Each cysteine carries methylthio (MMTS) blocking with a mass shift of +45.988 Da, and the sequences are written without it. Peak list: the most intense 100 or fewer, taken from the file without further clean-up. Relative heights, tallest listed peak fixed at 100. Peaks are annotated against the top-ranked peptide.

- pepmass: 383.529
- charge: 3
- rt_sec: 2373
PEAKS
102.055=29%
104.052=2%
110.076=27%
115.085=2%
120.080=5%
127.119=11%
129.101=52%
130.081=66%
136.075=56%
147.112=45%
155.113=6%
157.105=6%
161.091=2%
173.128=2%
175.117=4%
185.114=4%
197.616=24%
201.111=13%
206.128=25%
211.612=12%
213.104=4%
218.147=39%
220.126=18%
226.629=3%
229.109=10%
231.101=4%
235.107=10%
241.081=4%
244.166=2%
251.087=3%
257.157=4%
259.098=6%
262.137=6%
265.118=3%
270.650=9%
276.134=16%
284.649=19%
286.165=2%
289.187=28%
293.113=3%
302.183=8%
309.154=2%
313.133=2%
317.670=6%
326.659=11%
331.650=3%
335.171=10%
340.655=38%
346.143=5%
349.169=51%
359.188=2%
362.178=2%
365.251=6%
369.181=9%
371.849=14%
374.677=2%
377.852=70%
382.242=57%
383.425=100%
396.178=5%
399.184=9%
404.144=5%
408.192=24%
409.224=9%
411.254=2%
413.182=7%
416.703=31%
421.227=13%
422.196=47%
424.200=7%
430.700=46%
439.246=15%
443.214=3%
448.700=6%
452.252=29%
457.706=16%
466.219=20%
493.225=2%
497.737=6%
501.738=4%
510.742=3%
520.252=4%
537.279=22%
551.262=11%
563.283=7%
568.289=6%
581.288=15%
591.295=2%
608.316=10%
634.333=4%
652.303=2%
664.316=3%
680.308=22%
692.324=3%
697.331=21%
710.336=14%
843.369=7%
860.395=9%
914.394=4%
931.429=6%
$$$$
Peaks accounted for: y1 +K 147.112, y2 +A 218.147, y3 +A 289.187, y4 +Y 452.252, y4++ 226.629, y5 +E 581.288, y6 +E 710.336, y7++ +H 424.200, y8++ +F 497.737, b2 +[+26.0157]-KF 302.183, b3 +H 439.246, b3++ 220.126, b4 +E 568.289, b4++ 284.649, b5 +E 697.331, b5++ 349.169, b6 +Y 860.395, b6++ 430.700, b7 +A 931.429, b7++ 466.219, b8++ +A 501.738, y1-H2O 129.101, y5-H2O 563.283, y6-H2O 692.324, b3-NH3++ 211.612, b4-NH3 551.262, b4-NH3++ 276.134, b5-NH3 680.308, b5-NH3++ 340.655, b6-NH3 843.369, b7-NH3++ 457.706, b8-NH3++ 493.225, a3 411.254, parent-NH3+++ 377.852, int. YA 235.107, int. EY-CO 265.118, int. EY 293.113, imm(E) 102.055, imm(F) 120.080, imm(Y) 136.075
Top candidate: [+26.0157]-KFHEEYAAK (90%)
PTMs: an acetaldehyde adduct on the N-terminus
Calculated monoisotopic mass: 1147.5662 Da
Intensity explained: 53%
Cleavages seen: 8 of 8
Protein: SnoaL-like domain-containing protein (HPBE_LOCUS351, A0A183F2I9)
Species: Heligmosomoides polygyrus
Residues whose order the peaks leave open: none

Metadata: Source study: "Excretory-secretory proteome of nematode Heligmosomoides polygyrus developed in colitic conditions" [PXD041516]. Organism of origin: Heligmosomoides polygyrus bakeri. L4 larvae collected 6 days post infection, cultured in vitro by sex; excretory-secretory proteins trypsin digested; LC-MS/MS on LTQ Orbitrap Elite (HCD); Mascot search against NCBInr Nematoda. The sample: material: excretory-secretory products; time: L4 stage (6 days post infection). The digest was prepared with trypsin. Spectrometer: LTQ Orbitrap Elite.